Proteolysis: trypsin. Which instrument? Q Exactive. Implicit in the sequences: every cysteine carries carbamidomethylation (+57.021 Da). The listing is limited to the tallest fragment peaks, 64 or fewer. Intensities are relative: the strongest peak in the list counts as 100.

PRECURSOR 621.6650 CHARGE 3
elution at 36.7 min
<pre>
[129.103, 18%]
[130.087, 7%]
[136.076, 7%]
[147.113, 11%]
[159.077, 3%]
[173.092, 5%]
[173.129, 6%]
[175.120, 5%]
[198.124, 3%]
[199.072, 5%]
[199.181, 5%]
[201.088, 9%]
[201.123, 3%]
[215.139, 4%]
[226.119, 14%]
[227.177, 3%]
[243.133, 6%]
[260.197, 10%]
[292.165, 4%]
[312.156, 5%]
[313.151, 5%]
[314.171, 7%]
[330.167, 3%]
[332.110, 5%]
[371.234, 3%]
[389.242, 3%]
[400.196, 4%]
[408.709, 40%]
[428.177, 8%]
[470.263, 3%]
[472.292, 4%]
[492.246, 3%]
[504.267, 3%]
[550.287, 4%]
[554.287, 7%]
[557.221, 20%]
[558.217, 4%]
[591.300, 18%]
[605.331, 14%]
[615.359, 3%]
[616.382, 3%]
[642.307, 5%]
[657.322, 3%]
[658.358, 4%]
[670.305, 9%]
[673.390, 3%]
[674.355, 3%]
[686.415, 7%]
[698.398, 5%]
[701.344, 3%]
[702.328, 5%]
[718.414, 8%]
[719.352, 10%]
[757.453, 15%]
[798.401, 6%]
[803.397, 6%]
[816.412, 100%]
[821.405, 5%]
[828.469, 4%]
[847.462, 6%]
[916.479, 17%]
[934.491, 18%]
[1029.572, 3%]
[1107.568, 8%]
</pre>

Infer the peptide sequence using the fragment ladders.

Taking the precursor at m/z 621.6650 with its charge of 3+, we get a neutral mass of 1861.973 Da.

With water plus a proton (19.018) as the starting point, the y ladder from the C-terminus reads:
y1 147.113: +128.095 = K
y2 260.197: +113.084 = L/I
y3 389.242: +129.045 = E
y4 504.267: +115.025 = D
y5 591.300: +87.033 = S
y6 719.352: +128.052 = Q
y7 816.412: +97.060 = P
From the final y ion to the full peptide (MH+): 1046.57 = an unassigned stretch

Stepping through the b ions from the N-terminus, beginning from a proton (1.007):
b2 292.165: +291.158 = perhaps K + Y (order unknown)
b4 492.246: +200.081 = perhaps A + E (order unknown)
b5 605.331: +113.085 = L/I
b6 718.414: +113.083 = L/I
b7 847.462: +129.048 = E
b8 934.491: +87.029 = S

Joining the ladders at b 934.491 and y 816.412: 113.08 = L/I

Putting the steps together: [291.158 Da][200.081 Da]LLESLPQSDELK. This is not a full sequence. Leu and Ile weigh the same, so both are written L.

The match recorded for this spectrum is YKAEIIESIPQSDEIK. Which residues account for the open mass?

- YK: calculated 291.158, observed 291.158
- AE: calculated 200.080, observed 200.081
Its calculated mass is 1861.967 Da, and the precursor gives 1861.973.

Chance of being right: 99%
Peak annotations: {"129.10": "y_1-H2O", "130.09": "y_1-NH3", "136.08": "imm. Y", "147.11": "y_1", "173.09": "internal-AE-CO", "173.13": "internal-SI-CO", "198.12": "internal-PQ-CO", "199.18": "internal-II-CO", "201.09": "internal-AE", "201.12": "internal-SI", "215.14": "internal-EI-CO", "226.12": "internal-PQ", "227.18": "internal-II", "243.13": "internal-EI", "260.20": "y_2", "292.17": "b_2", "312.16": "internal-IES-H2O", "313.15": "internal-PQS", "314.17": "internal-AEI", "330.17": "internal-IES", "332.11": "internal-SDE", "389.24": "y_3", "400.20": "y_7-NH3^2", "408.71": "y_7^2", "428.18": "internal-PQSD", "492.25": "b_4", "504.27": "y_4", "557.22": "internal-PQSDE", "591.30": "y_5", "605.33": "b_5", "670.31": "internal-PQSDEI", "701.34": "y_6-H2O", "702.33": "y_6-NH3", "718.41": "b_6", "719.35": "y_6", "798.40": "y_7-H2O", "816.41": "y_7", "847.46": "b_7", "916.48": "b_8-H2O", "934.49": "b_8", "1029.57": "b_9-H2O"}